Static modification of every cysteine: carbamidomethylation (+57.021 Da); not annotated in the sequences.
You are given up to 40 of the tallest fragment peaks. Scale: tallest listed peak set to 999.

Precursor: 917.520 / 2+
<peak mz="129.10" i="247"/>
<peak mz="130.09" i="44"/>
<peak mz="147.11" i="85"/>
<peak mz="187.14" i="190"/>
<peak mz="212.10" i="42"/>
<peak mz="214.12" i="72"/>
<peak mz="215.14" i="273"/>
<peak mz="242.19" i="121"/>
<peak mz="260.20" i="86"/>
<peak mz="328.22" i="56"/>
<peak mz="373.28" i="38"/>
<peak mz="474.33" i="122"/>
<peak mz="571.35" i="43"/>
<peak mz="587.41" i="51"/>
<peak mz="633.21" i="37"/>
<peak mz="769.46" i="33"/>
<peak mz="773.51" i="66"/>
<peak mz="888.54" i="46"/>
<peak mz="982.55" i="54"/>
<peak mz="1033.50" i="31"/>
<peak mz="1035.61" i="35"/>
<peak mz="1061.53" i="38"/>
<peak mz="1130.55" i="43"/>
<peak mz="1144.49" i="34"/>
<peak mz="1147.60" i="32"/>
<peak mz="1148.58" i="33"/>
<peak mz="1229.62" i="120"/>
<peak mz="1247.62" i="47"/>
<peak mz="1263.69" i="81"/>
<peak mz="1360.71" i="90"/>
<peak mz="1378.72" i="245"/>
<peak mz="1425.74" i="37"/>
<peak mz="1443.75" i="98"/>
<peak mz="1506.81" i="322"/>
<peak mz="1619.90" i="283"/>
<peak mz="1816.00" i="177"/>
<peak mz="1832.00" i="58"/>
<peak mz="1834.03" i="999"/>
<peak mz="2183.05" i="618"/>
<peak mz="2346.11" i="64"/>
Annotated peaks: 147.11 -> y1, 260.20 -> y2, 373.28 -> y3, 474.33 -> y4, 587.41 -> y5, 773.51 -> y7, 888.54 -> y8, 1035.61 -> y9, 1263.69 -> y11, 1378.72 -> y12, 1506.81 -> y13, 1619.90 -> y14, 215.14 -> b2, 328.22 -> b3, 571.35 -> b5, 1061.53 -> b9, 1247.62 -> b11, 1360.71 -> b12, 129.10 -> y1-H2O, 130.09 -> y1-NH3, 242.19 -> y2-H2O, 1130.55 -> b10-H2O, 1229.62 -> b11-H2O, 1443.75 -> b13-H2O, 187.14 -> a2, 1834.03 -> precursor
Hits:
  TIIKDNNFDSVITLIK (99%)
Mods: none
Theoretical neutral mass: 1833.0248 Da
Matched intensity: 75%
Backbone bonds with an ion: 12 of 15
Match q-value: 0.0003
Protein: type I protein arginine methyltransferase (NEMVEDRAFT_v1g179399, A7RLI7)
Location: 137-152
Taxon: Nematostella vectensis
Measured neutral mass: 1833.025 Da
Stretches of unproven order: T1-I2, S10-V11

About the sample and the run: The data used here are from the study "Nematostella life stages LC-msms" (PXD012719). Material from Nematostella vectensis was analysed. Enzyme used for proteolysis: trypsin. The experiment used Q Exactive as its mass spectrometer. Where isotope peaks gave a fragment's charge, it was converted to its singly charged m/z.